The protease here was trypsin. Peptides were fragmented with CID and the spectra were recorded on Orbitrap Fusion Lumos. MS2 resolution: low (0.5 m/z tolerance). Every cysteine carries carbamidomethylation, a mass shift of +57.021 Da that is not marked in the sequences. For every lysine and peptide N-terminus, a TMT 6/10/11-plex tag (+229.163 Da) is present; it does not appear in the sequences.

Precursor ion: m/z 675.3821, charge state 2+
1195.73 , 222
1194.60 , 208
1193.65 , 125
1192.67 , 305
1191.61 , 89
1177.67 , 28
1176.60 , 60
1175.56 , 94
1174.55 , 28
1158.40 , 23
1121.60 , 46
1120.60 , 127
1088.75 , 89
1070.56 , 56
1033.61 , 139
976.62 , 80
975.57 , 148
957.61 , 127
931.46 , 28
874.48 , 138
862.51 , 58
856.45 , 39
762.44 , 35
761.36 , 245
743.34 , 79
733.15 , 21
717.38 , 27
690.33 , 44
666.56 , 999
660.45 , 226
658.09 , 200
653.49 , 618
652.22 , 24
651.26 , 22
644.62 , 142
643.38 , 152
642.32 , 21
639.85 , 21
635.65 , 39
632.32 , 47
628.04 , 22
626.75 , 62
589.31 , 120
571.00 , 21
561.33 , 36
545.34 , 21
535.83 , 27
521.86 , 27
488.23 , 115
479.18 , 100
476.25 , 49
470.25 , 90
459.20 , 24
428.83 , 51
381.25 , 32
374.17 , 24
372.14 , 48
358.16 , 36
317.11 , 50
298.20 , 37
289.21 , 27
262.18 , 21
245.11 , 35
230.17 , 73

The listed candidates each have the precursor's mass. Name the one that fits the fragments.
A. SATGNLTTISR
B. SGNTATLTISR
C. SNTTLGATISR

B, namely SGNTATLTISR. Count of matched b and y ions: 11 for A, 16 for B and 9 for C.

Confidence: very strong, 99%
Marked peaks: 245.11 is y2-NH3, 262.18 is y2, 289.21 is a1, 317.11 is b1, 358.16 is y3-NH3, 374.17 is b2, 459.20 is y4-NH3, 470.25 is b3-H2O, 476.25 is y4, 488.23 is b3, 561.33 is a4, 589.31 is b4 or y5, 632.32 is a5, 642.32 is b5-H2O, 643.38 is b5-NH3, 660.45 is b5, 666.56 is prec-H2O^2+, 690.33 is y6, 761.36 is y7 or b6, 856.45 is b7-H2O, 862.51 is y8, 874.48 is b7, 957.61 is b8-H2O, 975.57 is b8, 1033.61 is y10, 1070.56 is b9-H2O, 1088.75 is b9, 1175.56 is b10, 1176.60 is b10 13C